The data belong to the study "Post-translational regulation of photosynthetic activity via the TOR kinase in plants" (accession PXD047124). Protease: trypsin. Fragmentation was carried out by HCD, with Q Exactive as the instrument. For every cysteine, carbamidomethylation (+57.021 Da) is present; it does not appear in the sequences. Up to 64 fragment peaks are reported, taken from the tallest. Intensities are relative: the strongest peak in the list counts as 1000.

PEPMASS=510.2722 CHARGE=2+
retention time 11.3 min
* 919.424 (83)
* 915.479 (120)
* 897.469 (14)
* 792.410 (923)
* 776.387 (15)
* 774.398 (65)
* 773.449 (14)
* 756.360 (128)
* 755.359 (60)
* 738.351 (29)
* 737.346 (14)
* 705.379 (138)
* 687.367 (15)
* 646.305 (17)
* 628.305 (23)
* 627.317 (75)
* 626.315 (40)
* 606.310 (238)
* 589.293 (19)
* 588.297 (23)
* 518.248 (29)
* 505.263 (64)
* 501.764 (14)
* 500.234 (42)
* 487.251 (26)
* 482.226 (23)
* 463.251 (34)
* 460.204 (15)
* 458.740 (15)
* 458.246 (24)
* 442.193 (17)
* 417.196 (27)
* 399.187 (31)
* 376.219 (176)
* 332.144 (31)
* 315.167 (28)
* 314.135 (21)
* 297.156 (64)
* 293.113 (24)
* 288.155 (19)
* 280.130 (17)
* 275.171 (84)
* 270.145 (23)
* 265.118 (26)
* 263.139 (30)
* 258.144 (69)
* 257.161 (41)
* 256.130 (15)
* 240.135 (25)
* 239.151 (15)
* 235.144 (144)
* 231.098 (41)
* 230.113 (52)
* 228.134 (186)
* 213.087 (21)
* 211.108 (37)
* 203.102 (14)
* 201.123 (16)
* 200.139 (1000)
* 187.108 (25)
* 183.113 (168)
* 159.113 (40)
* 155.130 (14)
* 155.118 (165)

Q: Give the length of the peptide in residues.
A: 9 residues.

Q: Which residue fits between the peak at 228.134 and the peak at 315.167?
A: A residue mass of 87.032, that of serine (S), matches the observed gap of 87.033.

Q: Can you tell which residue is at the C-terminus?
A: Residue: lysine (K).

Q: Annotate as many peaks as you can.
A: 275.171 y2 +QK, 376.219 y3 +T, 505.263 y4 +E, 606.310 y5 +T, 705.379 y6 +V, 792.410 y7 +S, 228.134 b2 +NI, 315.167 b3 +S, 257.161 y2-H2O, 258.144 y2-NH3, 487.251 y4-H2O, 588.297 y5-H2O, 687.367 y6-H2O, 774.398 y7-H2O, 211.108 b2-NH3, 297.156 b3-H2O, 626.315 b6-H2O, 200.139 a2, 501.764 parent-NH3²⁺, 159.113 internal SV-CO, 183.113 internal IS-H2O, 187.108 internal SV, 201.123 internal IS, 203.102 internal TE-CO, 213.087 internal TE-H2O, 230.113 internal TQ, 231.098 internal TE, 270.145 internal SVT-H2O, 288.155 internal SVT, 314.135 internal TET-H2O, 332.144 internal TET, 417.196 internal SVTE, 460.204 internal TETQ

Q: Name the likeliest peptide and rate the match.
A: NISVTETQK (confidence 0.99)